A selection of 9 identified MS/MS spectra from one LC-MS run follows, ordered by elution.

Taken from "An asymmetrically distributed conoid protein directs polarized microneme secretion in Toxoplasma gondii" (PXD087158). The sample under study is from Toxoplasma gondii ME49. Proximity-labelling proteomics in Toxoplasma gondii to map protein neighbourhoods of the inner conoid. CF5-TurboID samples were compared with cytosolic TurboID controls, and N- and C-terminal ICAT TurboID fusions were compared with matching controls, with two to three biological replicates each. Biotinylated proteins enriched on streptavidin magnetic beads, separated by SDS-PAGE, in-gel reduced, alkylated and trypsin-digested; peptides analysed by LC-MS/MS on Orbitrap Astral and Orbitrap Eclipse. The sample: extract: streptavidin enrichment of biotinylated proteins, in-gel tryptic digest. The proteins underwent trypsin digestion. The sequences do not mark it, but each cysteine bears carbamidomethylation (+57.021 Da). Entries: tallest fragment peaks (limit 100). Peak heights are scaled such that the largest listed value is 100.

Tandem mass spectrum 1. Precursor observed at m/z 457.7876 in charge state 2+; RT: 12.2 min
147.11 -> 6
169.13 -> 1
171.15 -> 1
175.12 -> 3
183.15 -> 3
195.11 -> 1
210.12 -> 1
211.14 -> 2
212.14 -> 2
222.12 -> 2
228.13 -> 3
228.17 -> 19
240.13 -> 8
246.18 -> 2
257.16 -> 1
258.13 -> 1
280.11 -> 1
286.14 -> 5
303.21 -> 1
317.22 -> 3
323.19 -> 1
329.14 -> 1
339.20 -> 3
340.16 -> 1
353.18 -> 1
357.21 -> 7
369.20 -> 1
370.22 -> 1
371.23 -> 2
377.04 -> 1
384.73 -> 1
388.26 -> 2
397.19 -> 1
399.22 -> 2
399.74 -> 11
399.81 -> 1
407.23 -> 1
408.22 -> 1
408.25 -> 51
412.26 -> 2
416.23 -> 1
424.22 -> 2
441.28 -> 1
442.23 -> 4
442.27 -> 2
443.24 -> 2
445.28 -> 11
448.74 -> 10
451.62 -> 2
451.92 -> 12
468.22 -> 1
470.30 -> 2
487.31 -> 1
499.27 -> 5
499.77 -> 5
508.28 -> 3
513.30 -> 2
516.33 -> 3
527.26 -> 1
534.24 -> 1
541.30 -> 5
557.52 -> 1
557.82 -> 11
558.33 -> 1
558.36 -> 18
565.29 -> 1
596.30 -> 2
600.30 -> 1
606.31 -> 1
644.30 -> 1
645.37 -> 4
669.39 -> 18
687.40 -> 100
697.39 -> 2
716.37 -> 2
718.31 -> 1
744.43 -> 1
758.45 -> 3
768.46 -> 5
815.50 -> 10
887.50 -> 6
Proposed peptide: VKELGAAVK
Estimated confidence: very high, 99%
Chemical formula: C41H75N11O12 | Backbone bonds with an ion: 8 of 8
Peak assignments: y1 +K at 147.11 | y2 +V at 246.18 | y3 +A at 317.22 | y4 +A at 388.26 | y5 +G at 445.28 | y6 +L at 558.36 | y7 +E at 687.40 | y8 +K at 815.50 | y8²⁺ at 408.25 | b2 +VK at 228.17 | b3 +E at 357.21 | b4 +L at 470.30 | b7 +GAA at 669.39 | b8 +V at 768.46 | b8²⁺ at 384.73 | y4-NH3 at 371.23 | y8-NH3²⁺ at 399.74 | b2-NH3 at 211.14 | b3-H2O at 339.20

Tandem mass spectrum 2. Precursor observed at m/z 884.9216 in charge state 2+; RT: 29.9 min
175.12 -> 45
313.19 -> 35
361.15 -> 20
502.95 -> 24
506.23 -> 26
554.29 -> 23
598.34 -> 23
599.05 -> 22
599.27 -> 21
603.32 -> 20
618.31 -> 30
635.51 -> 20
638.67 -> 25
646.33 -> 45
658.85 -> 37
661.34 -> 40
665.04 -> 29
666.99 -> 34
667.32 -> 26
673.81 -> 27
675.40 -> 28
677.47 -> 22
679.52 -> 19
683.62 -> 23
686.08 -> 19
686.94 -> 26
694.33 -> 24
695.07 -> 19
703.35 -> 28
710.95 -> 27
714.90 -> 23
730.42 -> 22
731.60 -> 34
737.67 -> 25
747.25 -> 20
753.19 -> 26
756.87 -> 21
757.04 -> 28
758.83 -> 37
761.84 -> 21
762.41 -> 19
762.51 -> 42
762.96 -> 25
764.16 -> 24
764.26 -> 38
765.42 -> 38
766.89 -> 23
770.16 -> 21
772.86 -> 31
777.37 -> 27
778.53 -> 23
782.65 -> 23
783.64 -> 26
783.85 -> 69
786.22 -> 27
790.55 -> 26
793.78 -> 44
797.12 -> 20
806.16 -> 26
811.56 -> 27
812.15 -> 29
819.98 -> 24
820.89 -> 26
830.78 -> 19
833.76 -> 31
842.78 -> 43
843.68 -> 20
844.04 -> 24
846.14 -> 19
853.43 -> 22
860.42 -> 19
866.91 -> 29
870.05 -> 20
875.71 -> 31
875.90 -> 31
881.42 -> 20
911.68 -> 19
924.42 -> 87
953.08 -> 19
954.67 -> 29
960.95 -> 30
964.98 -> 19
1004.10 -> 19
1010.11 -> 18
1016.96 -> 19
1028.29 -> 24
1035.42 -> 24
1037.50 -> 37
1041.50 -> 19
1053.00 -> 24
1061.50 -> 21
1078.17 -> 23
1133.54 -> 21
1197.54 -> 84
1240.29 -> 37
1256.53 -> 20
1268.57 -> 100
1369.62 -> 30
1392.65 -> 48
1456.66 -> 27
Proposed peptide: ALQSTACLSNAM[Oxidation]SGVSR
Estimated confidence: high, 90%
Chemical formula: C69H121N23O27S2 | Backbone bonds with an ion: 7 of 16
Peak assignments: y1 +R at 175.12 | y9 at 924.42 | y10 +L at 1037.50 | y11 +C at 1197.54 | y11²⁺ at 599.27 | y12 +A at 1268.57 | y13 +T at 1369.62 | y14 +S at 1456.66 | b3 +ALQ at 313.19 | y9-CH4SO at 860.42 | y11-CH4SO at 1133.54 | y14-CH4SO at 1392.65 | y15-H2O²⁺ at 783.85 | b6-H2O at 554.29

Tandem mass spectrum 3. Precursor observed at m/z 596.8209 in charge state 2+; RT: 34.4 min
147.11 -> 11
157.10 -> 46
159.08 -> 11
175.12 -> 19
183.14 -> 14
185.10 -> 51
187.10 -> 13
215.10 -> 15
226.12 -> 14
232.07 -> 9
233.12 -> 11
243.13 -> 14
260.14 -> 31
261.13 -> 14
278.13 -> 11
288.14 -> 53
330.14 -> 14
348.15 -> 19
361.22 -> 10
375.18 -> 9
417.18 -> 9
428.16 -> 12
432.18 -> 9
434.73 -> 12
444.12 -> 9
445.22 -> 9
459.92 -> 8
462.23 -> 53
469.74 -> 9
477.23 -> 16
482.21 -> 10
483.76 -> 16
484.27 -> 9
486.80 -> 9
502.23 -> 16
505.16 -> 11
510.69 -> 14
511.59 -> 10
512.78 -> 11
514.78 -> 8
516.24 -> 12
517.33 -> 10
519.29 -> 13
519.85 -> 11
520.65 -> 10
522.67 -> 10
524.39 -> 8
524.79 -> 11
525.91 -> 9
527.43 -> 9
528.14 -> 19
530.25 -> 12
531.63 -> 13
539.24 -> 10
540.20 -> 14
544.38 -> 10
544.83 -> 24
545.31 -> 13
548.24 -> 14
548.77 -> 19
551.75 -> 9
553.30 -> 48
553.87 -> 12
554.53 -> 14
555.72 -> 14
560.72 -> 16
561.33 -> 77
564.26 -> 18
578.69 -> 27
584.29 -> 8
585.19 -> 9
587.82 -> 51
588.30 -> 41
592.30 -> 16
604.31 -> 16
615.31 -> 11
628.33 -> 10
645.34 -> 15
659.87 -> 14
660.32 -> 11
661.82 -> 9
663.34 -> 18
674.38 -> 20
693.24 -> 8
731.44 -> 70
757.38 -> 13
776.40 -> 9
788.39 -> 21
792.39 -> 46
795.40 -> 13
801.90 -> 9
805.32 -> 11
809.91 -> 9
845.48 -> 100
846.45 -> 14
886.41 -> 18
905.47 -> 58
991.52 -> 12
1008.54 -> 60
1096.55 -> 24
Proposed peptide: SPYNGIVTSVR
Estimated confidence: very high, 99%
Chemical formula: C52H85N15O17 | Backbone bonds with an ion: 7 of 10
Peak assignments: y1 +R at 175.12 | y3 +SV at 361.22 | y5 +VT at 561.33 | y7 +GI at 731.44 | y8 +N at 845.48 | y9 +Y at 1008.54 | y10²⁺ +P at 553.30 | b3 +SPY at 348.15 | y9-NH3 at 991.52 | b3-H2O at 330.14 | a2 at 157.10 | precursor-H2O²⁺ at 587.82

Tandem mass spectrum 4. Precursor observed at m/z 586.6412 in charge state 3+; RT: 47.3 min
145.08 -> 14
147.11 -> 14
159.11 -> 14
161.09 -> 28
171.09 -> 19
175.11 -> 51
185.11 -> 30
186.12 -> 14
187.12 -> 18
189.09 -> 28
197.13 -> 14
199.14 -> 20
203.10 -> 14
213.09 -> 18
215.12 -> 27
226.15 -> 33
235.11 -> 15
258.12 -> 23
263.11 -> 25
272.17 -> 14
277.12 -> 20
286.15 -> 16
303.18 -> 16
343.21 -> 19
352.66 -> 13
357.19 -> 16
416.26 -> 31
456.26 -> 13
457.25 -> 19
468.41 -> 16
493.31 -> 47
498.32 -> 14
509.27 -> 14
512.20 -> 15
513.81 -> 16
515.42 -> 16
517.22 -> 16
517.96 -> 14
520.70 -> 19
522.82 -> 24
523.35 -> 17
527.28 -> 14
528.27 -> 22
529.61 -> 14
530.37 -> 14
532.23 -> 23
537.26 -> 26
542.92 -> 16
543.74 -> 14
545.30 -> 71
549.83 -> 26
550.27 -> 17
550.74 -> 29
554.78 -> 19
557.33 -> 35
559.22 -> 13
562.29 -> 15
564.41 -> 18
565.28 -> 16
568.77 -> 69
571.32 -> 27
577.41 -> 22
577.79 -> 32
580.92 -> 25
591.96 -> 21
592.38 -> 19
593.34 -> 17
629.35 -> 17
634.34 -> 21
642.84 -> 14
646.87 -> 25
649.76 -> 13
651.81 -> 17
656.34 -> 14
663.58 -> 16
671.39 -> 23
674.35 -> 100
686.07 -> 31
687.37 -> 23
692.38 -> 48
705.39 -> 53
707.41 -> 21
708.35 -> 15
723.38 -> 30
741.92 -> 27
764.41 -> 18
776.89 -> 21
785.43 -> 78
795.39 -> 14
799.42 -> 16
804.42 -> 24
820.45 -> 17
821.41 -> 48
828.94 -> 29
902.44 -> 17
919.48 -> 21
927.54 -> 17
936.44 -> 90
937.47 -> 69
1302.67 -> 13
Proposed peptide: ETPKPVAVDFEELQR
Estimated confidence: very high, 99%
Chemical formula: C78H124N20O26 | Backbone bonds with an ion: 7 of 14
Peak assignments: y2 +QR at 303.18 | y3 +L at 416.26 | y5 +EE at 674.35 | y6 +F at 821.41 | y7 +D at 936.44 | y11 at 1302.67 | y13²⁺ +PK at 764.41 | y2-NH3 at 286.15 | y4-NH3 at 528.27 | y5-H2O at 656.34 | b2-H2O at 213.09 | b9-H2O at 919.48 | a2 at 203.10 | internal-PKPVA at 493.31 | internal-PKPVAV at 592.38

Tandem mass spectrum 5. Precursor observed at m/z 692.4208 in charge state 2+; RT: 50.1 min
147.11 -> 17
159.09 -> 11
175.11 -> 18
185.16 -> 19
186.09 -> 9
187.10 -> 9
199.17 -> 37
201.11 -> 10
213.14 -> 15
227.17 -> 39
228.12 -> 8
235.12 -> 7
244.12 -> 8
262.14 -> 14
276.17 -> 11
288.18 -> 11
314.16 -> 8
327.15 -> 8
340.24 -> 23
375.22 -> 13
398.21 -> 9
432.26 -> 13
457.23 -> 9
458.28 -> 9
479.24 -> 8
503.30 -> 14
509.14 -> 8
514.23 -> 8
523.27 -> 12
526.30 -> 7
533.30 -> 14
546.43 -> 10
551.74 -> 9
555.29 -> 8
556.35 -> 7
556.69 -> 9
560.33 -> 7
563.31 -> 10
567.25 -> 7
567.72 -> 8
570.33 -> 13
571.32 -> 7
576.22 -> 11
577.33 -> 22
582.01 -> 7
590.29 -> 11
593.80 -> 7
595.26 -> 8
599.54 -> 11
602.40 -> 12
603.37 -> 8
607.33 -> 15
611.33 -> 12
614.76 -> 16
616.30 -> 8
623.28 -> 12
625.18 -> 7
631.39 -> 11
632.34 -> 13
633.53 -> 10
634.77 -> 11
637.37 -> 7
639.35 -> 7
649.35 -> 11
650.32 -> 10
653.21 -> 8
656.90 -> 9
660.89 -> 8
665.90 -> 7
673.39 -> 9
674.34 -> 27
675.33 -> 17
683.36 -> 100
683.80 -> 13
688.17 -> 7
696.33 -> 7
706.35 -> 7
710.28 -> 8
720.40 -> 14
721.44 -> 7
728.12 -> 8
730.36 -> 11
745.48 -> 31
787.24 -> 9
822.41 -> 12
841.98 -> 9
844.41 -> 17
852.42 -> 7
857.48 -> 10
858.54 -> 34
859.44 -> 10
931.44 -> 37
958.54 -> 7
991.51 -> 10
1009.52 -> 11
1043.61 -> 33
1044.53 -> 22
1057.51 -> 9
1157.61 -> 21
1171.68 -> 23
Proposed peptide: IVQGQILVTGLSR
Estimated confidence: high, 90%
Chemical formula: C61H110N18O18 | Backbone bonds with an ion: 5 of 12
Peak assignments: y4 at 432.26 | y5 +T at 533.30 | y8 +ILV at 858.54 | y10 +GQ at 1043.61 | y11 +Q at 1171.68 | b5 at 526.30 | y11-H2O²⁺ at 577.33
Likely interfering peptide: LIIISNNCPALR, charge 2, m/z 692.39; its peaks: y7 at 844.41 | y8 at 931.44 | y9 at 1044.53 | y10 at 1157.61

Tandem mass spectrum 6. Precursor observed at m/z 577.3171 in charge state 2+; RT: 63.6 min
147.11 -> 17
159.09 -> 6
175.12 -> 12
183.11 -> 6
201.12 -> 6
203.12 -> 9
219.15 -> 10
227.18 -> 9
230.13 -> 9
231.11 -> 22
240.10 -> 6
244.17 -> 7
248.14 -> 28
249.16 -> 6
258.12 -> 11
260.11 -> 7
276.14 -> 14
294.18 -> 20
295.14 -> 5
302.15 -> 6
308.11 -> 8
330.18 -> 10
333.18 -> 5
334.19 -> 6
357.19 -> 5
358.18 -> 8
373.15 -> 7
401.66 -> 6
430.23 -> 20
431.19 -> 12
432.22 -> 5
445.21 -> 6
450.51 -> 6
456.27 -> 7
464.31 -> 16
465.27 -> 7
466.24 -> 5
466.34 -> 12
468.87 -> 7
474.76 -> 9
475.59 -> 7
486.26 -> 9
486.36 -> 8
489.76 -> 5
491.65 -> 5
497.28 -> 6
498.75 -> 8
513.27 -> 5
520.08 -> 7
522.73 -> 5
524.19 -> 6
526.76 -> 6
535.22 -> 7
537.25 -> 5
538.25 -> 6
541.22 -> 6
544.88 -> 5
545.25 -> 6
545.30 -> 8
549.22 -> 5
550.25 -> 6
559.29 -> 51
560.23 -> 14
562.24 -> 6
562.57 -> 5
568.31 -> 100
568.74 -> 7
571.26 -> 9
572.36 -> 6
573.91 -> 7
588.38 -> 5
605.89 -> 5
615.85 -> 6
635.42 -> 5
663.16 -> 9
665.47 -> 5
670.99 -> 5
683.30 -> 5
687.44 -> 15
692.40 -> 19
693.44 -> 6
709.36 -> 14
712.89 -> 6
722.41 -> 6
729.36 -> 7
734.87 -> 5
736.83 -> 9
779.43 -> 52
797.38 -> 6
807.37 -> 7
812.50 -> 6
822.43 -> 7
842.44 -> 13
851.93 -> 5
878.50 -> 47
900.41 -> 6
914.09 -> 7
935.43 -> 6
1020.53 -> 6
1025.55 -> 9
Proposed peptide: QFVSDLGLFK
Estimated confidence: very high, 99%
Chemical formula: C55H84N12O15 | Backbone bonds with an ion: 5 of 9
Peak assignments: y1 +K at 147.11 | y2 +F at 294.18 | y6 at 692.40 | y7 +S at 779.43 | y8 +V at 878.50 | b2 +QF at 276.14 | b2-H2O at 258.12 | b3-H2O at 357.19 | b3-NH3 at 358.18 | b4-NH3 at 445.21 | b5-NH3 at 560.23 | b7-H2O at 729.36 | b8-H2O at 842.44 | a2 at 248.14 | precursor-H2O²⁺ at 568.31

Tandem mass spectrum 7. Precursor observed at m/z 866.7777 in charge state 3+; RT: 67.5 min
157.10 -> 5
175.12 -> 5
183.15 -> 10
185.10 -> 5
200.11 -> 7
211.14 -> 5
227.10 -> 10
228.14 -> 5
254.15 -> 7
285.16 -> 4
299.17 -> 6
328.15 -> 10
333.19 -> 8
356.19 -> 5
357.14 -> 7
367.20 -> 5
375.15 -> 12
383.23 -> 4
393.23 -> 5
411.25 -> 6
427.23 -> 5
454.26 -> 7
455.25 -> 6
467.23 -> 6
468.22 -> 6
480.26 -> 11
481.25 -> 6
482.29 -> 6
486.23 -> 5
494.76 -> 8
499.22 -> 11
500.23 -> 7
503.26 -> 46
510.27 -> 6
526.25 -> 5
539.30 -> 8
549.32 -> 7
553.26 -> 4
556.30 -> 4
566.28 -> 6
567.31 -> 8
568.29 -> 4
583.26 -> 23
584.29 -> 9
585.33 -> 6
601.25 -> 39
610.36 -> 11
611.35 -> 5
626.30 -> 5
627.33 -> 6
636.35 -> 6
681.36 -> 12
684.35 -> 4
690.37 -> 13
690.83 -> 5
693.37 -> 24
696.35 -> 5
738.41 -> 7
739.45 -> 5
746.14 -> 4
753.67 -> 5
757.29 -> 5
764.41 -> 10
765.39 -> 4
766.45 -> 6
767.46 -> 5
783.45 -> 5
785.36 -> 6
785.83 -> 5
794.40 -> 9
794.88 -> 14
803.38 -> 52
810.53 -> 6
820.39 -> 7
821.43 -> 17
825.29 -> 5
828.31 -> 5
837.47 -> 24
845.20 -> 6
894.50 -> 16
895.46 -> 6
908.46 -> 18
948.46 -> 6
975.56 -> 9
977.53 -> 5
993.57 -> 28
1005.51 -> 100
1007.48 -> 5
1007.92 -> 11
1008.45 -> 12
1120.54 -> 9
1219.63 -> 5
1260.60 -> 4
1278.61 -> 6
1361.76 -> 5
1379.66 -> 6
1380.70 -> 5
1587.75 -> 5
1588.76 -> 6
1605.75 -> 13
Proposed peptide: GVPISLAQAGVPETGTDPSGAGGVFSAR
Estimated confidence: very high, 99%
Chemical formula: C112H180N32O39 | Backbone bonds with an ion: 18 of 27
Peak assignments: y1 +R at 175.12 | y3 +SA at 333.19 | y4 +F at 480.26 | y6 +GV at 636.35 | y7 +G at 693.37 | y8 +A at 764.41 | y9 +G at 821.43 | y10 +S at 908.46 | y11 +P at 1005.51 | y11²⁺ at 503.26 | y12 +D at 1120.54 | y14 +GT at 1278.61 | y15 +T at 1379.66 | y17 +PE at 1605.75 | y17²⁺ at 803.38 | b2 +GV at 157.10 | b3 +P at 254.15 | b5 +IS at 454.26 | b8 +LAQ at 766.45 | b10 +AG at 894.50 | b11 +V at 993.57 | y14-H2O at 1260.60 | y17-H2O at 1587.75 | y22-H2O²⁺ at 1007.48 | b11-H2O at 975.56 | internal-PE at 227.10 | internal-AGGV at 285.16 | internal-PET at 328.15 | internal-QAGV at 356.19 | internal-DPSG at 357.14 | internal-TGTD at 375.15 | internal-PETGTD at 601.25 | internal-PISLAQ at 610.36 | y17-H2O+i at 1588.76

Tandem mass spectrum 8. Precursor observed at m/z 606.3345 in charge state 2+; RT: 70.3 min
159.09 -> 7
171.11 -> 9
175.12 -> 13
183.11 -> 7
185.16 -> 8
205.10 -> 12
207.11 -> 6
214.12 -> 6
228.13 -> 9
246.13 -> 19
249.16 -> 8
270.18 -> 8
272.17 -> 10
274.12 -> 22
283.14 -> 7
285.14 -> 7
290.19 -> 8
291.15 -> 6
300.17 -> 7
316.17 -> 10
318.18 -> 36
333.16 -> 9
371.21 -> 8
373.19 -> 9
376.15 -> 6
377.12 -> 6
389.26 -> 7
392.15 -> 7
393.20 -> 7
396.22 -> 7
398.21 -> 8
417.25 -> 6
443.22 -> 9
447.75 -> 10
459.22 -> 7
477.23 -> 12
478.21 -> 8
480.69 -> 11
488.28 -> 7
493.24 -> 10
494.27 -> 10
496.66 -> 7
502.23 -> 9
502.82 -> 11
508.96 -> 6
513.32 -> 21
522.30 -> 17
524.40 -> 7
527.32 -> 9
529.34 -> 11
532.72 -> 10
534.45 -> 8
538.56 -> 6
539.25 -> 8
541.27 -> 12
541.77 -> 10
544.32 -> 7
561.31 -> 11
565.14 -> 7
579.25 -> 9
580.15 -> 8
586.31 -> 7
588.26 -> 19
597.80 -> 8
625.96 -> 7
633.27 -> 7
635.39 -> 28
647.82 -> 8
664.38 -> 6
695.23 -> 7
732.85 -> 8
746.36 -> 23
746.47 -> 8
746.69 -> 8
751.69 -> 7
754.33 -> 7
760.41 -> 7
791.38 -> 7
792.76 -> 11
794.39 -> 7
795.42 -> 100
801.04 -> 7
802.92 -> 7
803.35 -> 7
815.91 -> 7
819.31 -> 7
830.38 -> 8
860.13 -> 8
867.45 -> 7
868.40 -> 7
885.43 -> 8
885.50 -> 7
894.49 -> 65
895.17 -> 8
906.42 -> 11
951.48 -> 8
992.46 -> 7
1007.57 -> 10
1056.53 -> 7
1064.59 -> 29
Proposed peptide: FGIVCLAYLR
Estimated confidence: very high, 99%
Chemical formula: C57H90N14O13S | Backbone bonds with an ion: 7 of 9
Peak assignments: y1 +R at 175.12 | y4 +AYL at 522.30 | y5 +L at 635.39 | y6 +C at 795.42 | y6²⁺ at 398.21 | y7 +V at 894.49 | y7²⁺ at 447.75 | y8 +I at 1007.57 | y9 +G at 1064.59 | b2 +FG at 205.10 | b3 +I at 318.18 | b4 +V at 417.25 | b3-H2O at 300.17 | a3 at 290.19 | a4 at 389.26 | internal-GIV at 270.18 | internal-IVC at 373.19

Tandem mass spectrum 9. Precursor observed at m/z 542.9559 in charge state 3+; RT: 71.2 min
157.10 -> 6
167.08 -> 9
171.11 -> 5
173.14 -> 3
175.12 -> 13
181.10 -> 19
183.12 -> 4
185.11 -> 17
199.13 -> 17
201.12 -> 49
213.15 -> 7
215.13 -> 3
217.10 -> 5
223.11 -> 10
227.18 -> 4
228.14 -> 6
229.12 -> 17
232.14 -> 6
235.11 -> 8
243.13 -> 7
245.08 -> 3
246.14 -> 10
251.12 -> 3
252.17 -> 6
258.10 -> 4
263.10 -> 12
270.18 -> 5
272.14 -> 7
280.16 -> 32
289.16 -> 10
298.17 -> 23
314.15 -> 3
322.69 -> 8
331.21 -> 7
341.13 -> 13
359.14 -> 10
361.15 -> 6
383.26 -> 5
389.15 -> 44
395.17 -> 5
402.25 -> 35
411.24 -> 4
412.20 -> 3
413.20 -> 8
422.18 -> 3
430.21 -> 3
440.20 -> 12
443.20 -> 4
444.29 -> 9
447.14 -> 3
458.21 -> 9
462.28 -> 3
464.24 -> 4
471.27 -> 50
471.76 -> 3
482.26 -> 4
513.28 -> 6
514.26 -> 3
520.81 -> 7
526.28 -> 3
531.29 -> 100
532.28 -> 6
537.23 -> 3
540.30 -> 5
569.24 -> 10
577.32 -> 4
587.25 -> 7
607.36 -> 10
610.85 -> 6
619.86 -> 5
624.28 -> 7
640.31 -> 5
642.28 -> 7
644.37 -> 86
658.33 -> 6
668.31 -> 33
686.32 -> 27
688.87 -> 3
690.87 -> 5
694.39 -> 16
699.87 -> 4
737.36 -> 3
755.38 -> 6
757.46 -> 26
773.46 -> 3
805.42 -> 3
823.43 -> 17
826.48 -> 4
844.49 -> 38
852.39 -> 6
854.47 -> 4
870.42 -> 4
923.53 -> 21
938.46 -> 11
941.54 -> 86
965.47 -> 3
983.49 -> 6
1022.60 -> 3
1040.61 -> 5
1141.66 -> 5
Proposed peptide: DLCPTVPSLIELNR
Estimated confidence: very high, 99%
Chemical formula: C70H119N19O23S | Backbone bonds with an ion: 12 of 13
Peak assignments: y1 +R at 175.12 | y2 +N at 289.16 | y3 +L at 402.25 | y4 +E at 531.29 | y5 +I at 644.37 | y5²⁺ at 322.69 | y6 +L at 757.46 | y7 +S at 844.49 | y8 +P at 941.54 | y8²⁺ at 471.27 | y9 +V at 1040.61 | y9²⁺ at 520.81 | y10 +T at 1141.66 | y11²⁺ +P at 619.86 | y12²⁺ +C at 699.87 | b2 +DL at 229.12 | b3 +C at 389.15 | b5 +PT at 587.25 | b6 +V at 686.32 | b9 +PSL at 983.49 | y2-NH3 at 272.14 | y4-H2O at 513.28 | y4-NH3 at 514.26 | y7-H2O at 826.48 | y8-H2O at 923.53 | y9-H2O at 1022.60 | y11-H2O²⁺ at 610.85 | y12-H2O²⁺ at 690.87 | b5-H2O at 569.24 | b6-H2O at 668.31 | b8-H2O at 852.39 | b9-H2O at 965.47 | a2 at 201.12 | a3 at 361.15 | a6 at 658.33 | internal-LI at 227.18 | internal-IE at 243.13 | internal-CPT-H2O at 341.13 | internal-CPT at 359.14 | internal-CPTV at 458.21 | internal-PTVPS at 482.26